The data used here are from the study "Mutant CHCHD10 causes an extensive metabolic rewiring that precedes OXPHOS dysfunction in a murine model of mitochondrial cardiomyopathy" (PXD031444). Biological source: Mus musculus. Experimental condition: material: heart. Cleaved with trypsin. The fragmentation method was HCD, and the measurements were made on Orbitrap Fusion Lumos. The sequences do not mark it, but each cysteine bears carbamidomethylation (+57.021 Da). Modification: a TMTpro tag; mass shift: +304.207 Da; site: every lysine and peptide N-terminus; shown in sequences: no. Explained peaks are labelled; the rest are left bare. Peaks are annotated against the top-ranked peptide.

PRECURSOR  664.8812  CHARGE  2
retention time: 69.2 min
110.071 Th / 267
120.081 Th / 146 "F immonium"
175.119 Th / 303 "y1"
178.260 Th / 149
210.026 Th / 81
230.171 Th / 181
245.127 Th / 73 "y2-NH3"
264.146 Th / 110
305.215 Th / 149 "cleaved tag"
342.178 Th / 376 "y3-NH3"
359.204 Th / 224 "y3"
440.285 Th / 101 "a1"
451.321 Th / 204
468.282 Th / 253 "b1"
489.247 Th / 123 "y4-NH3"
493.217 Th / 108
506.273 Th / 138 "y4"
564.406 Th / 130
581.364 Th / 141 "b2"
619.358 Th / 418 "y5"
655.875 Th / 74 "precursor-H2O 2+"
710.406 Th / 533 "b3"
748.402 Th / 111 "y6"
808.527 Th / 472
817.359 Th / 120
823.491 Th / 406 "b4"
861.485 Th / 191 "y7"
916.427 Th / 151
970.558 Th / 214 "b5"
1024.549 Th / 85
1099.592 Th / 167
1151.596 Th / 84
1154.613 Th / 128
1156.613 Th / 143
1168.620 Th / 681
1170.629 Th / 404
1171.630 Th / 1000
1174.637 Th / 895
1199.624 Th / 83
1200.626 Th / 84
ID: YIEIFPSR, probability 99%
Formula: C57[13C]7H98N12[15N]2O16
Calculated monoisotopic mass: 1327.7461 Da
Mass error: +1.3 ppm
Share of listed intensity explained: 41%
Bonds covered: 6 of 7
Observed mass: 1327.748 Da
Order not fixed by the main ion series: P6-S7